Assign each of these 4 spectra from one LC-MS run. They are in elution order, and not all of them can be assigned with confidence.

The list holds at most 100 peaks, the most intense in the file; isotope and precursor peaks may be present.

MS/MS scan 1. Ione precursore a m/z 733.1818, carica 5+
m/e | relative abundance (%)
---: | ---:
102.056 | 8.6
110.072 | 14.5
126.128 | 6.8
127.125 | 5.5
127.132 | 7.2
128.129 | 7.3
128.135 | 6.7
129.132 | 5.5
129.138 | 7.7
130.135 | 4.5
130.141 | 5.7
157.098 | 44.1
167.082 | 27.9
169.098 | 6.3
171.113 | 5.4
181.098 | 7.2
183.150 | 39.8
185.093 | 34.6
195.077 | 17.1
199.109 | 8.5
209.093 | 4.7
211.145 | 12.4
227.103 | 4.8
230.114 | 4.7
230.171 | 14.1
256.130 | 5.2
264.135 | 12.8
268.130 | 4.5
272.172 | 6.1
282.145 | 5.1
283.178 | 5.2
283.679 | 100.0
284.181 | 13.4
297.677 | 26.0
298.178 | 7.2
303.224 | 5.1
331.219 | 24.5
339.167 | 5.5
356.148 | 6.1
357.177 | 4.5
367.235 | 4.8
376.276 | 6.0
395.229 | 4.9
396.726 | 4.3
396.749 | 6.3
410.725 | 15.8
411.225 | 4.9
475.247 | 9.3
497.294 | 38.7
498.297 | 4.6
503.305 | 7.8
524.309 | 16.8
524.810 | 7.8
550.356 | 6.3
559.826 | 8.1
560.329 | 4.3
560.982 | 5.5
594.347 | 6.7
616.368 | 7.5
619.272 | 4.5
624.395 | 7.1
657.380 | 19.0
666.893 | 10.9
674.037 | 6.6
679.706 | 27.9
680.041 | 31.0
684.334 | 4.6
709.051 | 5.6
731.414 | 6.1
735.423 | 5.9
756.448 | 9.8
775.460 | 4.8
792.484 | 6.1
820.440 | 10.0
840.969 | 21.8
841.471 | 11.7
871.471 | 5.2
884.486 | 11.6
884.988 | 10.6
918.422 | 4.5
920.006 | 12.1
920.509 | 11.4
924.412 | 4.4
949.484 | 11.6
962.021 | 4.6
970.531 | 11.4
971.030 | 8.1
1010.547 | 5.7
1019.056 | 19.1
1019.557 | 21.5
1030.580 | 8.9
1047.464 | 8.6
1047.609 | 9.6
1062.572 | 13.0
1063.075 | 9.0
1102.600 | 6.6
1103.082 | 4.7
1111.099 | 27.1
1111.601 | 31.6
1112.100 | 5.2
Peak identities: 102.06 is E immonium | 110.07 is H immonium | 126.13 is reporter ion | 127.13 is reporter ion | 127.13 is reporter ion | 128.13 is reporter ion | 128.14 is reporter ion | 129.13 is reporter ion | 129.14 is reporter ion | 130.14 is reporter ion | 130.14 is reporter ion | 157.10 is PS-CO internal | 167.08 is PS-H2O internal | 169.10 is AP internal | 171.11 is PT-CO internal | 181.10 is PT-H2O internal | 183.15 is PL-CO internal | 185.09 is PS internal | 199.11 is PT internal | 209.09 is PE-H2O internal | 211.15 is PL internal | 227.10 is PE internal | 230.17 is whole tag | 256.13 is ASP internal | 264.14 is PSP-H2O internal | 272.17 is y2 | 282.15 is PSP internal | 298.18 is SPL internal | 303.22 is a1 | 331.22 is b1 | 356.15 is PEE internal | 357.18 is SPTA internal | 395.23 is PSPL internal | 396.75 is y7 2+ | 497.29 is b3-H3PO4 | 498.30 is b3-H3PO4 M+1 | 524.31 is y10 2+ | 524.81 is y10 2+ M+1 | 559.83 is y11 2+ | 560.33 is y11 2+ M+1 | 560.98 is y16 3+ | 594.35 is b4-H3PO4 | 616.37 is y12 2+ | 624.40 is y5 | 666.89 is y13 2+ | 679.71 is y20 3+ | 680.04 is y20 3+ M+1 | 735.42 is y14 2+ | 775.46 is y7-NH3 | 792.48 is y7 | 820.44 is b6-H3PO4 | 840.97 is y16 2+ | 841.47 is y16 2+ M+1 | 884.49 is y17 2+ | 884.99 is y17 2+ M+1 | 918.42 is b6 | 920.01 is y18 2+ | 920.51 is y18 2+ M+1 | 949.48 is b7-H3PO4 | 962.02 is y19-NH3 2+ | 970.53 is y19 2+ | 971.03 is y19 2+ M+1 | 1010.55 is y20-NH3 2+ | 1019.06 is y20 2+ | 1019.56 is y20 2+ M+1 | 1030.58 is y10-NH3 | 1047.46 is b7 | 1047.61 is y10 | 1062.57 is y21 2+ | 1063.08 is y21 2+ M+1 | 1111.10 is y22 2+ | 1111.60 is y22 2+ M+1 | 1112.10 is y22 2+ M+2
Candidate: [TMT6plex]-TPS[Phospho]PPEEPSPLPSPTASPNHTLAPASPAPVRPR
Probability correct: 0.98
Matched intensity: 73%

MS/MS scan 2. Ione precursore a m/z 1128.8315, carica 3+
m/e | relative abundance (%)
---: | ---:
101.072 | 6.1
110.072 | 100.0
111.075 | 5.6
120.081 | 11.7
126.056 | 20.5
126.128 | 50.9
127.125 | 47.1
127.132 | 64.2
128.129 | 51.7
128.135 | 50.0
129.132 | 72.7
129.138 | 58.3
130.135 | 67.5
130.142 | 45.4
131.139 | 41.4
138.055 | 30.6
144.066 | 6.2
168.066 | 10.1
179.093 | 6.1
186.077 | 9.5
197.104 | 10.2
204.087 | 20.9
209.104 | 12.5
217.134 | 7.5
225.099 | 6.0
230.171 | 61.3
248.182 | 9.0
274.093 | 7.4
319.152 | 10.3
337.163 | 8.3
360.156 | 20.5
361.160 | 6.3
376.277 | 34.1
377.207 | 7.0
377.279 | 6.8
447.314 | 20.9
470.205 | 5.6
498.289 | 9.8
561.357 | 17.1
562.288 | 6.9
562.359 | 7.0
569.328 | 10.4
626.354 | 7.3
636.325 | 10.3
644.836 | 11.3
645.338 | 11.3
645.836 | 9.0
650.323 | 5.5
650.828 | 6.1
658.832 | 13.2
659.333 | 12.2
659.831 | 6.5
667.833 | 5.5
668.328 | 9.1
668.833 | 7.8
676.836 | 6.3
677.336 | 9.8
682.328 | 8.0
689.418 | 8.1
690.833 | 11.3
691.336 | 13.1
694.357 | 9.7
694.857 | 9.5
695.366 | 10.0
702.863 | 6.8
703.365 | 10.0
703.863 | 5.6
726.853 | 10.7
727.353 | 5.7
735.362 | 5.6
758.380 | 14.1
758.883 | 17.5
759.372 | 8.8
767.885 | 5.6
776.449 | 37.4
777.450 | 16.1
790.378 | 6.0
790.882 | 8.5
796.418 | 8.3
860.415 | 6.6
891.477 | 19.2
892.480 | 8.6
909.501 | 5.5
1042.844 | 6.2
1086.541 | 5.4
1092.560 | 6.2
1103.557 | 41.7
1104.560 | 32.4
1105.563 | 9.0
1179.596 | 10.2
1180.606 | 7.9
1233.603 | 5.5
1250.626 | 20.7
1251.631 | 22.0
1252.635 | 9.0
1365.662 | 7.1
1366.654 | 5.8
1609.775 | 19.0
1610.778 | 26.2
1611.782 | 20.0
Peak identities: 101.07 is Q immonium | 110.07 is H immonium | 111.08 is H immonium M+1 | 120.08 is F immonium | 126.13 is reporter ion | 127.13 is reporter ion | 127.13 is reporter ion | 128.13 is reporter ion | 128.14 is reporter ion | 129.13 is reporter ion | 129.14 is reporter ion | 130.14 is reporter ion | 130.14 is reporter ion | 131.14 is reporter ion | 230.17 is whole tag | 337.16 is HAQ internal | 360.16 is PFD internal | 361.16 is PFD internal M+1 | 376.28 is y1 | 377.21 is b1 | 377.28 is y1 M+1 | 447.31 is y2 | 498.29 is b3-CH4SO | 561.36 is y3 | 562.29 is b3 | 562.36 is y3 M+1 | 569.33 is b4-CH4SO | 689.42 is y4 | 759.37 is b6-H3PO4 | 776.45 is y5 | 777.45 is y5 M+1 | 860.42 is b7-H3PO4 | 891.48 is y6 | 892.48 is y6 M+1 | 1103.56 is y8 | 1104.56 is y8 M+1 | 1105.56 is y8 M+2 | 1233.60 is y9-NH3 | 1250.63 is y9 | 1251.63 is y9 M+1 | 1252.64 is y9 M+2 | 1365.66 is y10 | 1609.78 is y12 | 1610.78 is y12 M+1 | 1611.78 is y12 M+2
Candidate: [TMT6plex]-M[Oxidation]GQAGS[Phospho]TIS[Phospho]NSHAQPFDFPDDSQNAK[TMT6plex]
Probability correct: 0.35
Not ruled out: [TMT6plex]-M[Oxidation]GQAGS[Phospho]TISNS[Phospho]HAQPFDFPDDSQNAK[TMT6plex] (confidence 0.35); [TMT6plex]-M[Oxidation]GQAGST[Phospho]ISNS[Phospho]HAQPFDFPDDSQNAK[TMT6plex] (confidence 0.10); [TMT6plex]-M[Oxidation]GQAGST[Phospho]IS[Phospho]NSHAQPFDFPDDSQNAK[TMT6plex] (confidence 0.10)

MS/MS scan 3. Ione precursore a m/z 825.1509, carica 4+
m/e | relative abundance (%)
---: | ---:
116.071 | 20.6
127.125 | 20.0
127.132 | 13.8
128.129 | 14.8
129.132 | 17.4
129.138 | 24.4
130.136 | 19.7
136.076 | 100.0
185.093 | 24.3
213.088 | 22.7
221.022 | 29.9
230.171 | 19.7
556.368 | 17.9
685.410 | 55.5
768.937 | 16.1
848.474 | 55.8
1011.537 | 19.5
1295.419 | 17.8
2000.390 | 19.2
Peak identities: 116.07 is y1 | 127.13 is reporter ion | 127.13 is reporter ion | 128.13 is reporter ion | 129.13 is reporter ion | 129.14 is reporter ion | 130.14 is reporter ion | 136.08 is Y immonium | 185.09 is y2-H3PO4 | 230.17 is whole tag | 556.37 is b3 | 685.41 is b4 | 848.47 is b5 | 1011.54 is b6
Candidate: [TMT6plex]-QVVEYYASQGISPGAPRPSTPAM[Oxidation]TPSPS[Phospho]P
Probability correct: 0.15
Not ruled out: [TMT6plex]-QVVEYYASQGIS[Phospho]PGAPRPSTPAM[Oxidation]TPSPSP (confidence 0.15); [TMT6plex]-QVVEYYASQGISPGAPRPST[Phospho]PAM[Oxidation]TPSPSP (confidence 0.10); [TMT6plex]-QVVEYYASQGISPGAPRPSTPAM[Oxidation]T[Phospho]PSPSP (confidence 0.10)

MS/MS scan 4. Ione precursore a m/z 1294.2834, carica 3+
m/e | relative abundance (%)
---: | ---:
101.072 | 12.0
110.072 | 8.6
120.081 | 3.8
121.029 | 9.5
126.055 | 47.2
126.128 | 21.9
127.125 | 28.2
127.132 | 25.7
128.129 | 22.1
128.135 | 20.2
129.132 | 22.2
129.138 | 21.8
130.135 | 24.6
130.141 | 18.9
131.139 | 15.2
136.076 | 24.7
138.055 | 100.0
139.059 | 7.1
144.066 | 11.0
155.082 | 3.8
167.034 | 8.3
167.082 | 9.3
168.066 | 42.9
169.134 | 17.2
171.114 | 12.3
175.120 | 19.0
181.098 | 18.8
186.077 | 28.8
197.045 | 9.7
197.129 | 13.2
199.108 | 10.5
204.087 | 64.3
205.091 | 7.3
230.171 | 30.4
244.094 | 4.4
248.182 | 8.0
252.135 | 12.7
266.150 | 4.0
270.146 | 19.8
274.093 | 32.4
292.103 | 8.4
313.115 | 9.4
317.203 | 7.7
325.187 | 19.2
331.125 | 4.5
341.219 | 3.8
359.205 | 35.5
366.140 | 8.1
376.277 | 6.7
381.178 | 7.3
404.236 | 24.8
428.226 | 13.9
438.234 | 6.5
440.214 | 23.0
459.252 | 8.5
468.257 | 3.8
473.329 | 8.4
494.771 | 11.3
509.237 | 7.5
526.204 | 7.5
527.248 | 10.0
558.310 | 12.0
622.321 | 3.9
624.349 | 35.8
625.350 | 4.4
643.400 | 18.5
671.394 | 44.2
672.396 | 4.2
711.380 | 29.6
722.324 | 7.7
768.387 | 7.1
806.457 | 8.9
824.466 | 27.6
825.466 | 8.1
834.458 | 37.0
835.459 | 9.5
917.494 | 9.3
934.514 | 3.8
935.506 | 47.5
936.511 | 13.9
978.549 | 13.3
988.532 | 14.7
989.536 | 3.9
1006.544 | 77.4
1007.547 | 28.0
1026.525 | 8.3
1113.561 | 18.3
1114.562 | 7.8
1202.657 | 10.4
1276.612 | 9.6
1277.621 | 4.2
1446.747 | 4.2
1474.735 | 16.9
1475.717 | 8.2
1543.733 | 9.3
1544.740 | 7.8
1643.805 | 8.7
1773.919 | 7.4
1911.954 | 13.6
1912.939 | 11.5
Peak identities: 101.07 is Q immonium | 126.13 is reporter ion | 127.13 is reporter ion | 127.13 is reporter ion | 128.13 is reporter ion | 128.14 is reporter ion | 129.13 is reporter ion | 129.14 is reporter ion | 130.14 is reporter ion | 130.14 is reporter ion | 131.14 is reporter ion | 136.08 is Y immonium | 155.08 is PG internal | 169.13 is PV-CO internal | 171.11 is GL internal | 175.12 is y1 | 181.10 is PT-H2O internal | 197.13 is PV internal | 199.11 is PT internal | 230.17 is whole tag | 244.09 is QD internal | 252.14 is TAP-H2O internal | 270.15 is TAP internal | 313.12 is QDS-H2O internal | 317.20 is b1 | 325.19 is PVQ internal | 331.13 is QDS internal | 359.21 is y3 | 404.24 is b2 | 428.23 is y4-H3PO4 | 440.21 is PVQD internal | 526.20 is y4 | 527.25 is PVQDS internal | 558.31 is b4 | 624.35 is y6-H3PO4 | 625.35 is y6-H3PO4 M+1 | 643.40 is a5 | 671.39 is b5 | 672.40 is b5 M+1 | 711.38 is y7-H3PO4 | 722.32 is y6 | 806.46 is a6 | 824.47 is y8-H3PO4 | 825.47 is y8-H3PO4 M+1 | 834.46 is b6 | 835.46 is b6 M+1 | 917.49 is b7-H2O | 935.51 is b7 | 936.51 is b7 M+1 | 978.55 is a8 | 988.53 is b8-H2O | 989.54 is b8-H2O M+1 | 1006.54 is b8 | 1007.55 is b8 M+1 | 1026.53 is y10-H3PO4 | 1113.56 is y11-H3PO4 | 1114.56 is y11-H3PO4 M+1 | 1202.66 is b10 | 1276.61 is y12-H3PO4 | 1277.62 is y12-H3PO4 M+1 | 1773.92 is b15
Candidate: [TMT6plex]-SSPGLYTAPVQDSLQPTAVS[Phospho]PTYSSDISPVS[Phospho]PSR
Probability correct: 0.65
Not ruled out: [TMT6plex]-SSPGLYTAPVQDSLQPT[Phospho]AVSPTYSSDISPVS[Phospho]PSR (confidence 0.30)

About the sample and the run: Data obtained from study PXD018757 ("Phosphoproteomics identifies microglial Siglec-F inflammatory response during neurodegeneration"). In terms of species, the sample is from Mus musculus. The sample was digested using trypsin. Fragmentation was done with HCD.